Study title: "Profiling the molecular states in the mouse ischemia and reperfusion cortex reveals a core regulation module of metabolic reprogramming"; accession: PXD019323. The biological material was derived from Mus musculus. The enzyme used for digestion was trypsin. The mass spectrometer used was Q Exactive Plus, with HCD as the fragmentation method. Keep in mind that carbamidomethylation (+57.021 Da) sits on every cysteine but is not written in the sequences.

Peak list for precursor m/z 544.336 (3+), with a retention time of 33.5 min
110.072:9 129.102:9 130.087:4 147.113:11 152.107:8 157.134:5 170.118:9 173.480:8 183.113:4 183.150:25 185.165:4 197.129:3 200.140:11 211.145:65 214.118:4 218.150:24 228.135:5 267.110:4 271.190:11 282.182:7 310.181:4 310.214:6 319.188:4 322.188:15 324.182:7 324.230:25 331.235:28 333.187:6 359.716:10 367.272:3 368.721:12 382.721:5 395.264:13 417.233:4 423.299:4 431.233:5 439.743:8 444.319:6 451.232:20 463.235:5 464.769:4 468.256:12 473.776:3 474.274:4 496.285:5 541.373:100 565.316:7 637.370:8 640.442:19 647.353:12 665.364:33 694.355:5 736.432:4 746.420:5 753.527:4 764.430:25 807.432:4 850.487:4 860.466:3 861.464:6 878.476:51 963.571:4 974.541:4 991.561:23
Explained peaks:
- y1, 147.113
- y2, 218.150
- y3, 331.235
- y4, 444.319
- y5, 541.373
- y5++, 271.190
- y6, 640.442
- y7, 753.527
- b3, 322.188
- b4, 451.232
- b5, 665.364
- b5++, 333.187
- b6, 764.430
- b6++, 382.721
- b7, 878.476
- b7++, 439.743
- b8, 991.561
- b8++, 496.285
- y1-H2O, 129.102
- y1-NH3, 130.087
- y2-H2O, 200.140
- b5-H2O, 647.353
- b5-H2O++, 324.182
- b6-H2O, 746.420
- b7-H2O, 860.466
- b7-NH3++, 431.233
- b8-NH3, 974.541
- a2, 157.134
- a5, 637.370
- a7, 850.487
- a8, 963.571
- internal PL-CO, 183.150
- internal VP, 197.129
- internal PL, 211.145
- internal VN, 214.118
- internal NI, 228.135
- internal HE, 267.110
- internal IVP, 310.214
- internal PLI, 324.230
- internal PLIA, 395.264
- internal IVPL, 423.299
- imm. H, 110.072
Ranking:
1) ALHEK(hib)VNIVPLIAK (probable, 90%)
Elemental formula: C76H131N19O20
Monoisotopic mass: 1629.9818 Da
Bond coverage: 11 of 13
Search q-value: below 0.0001
Precursor neutral mass: 1629.986 Da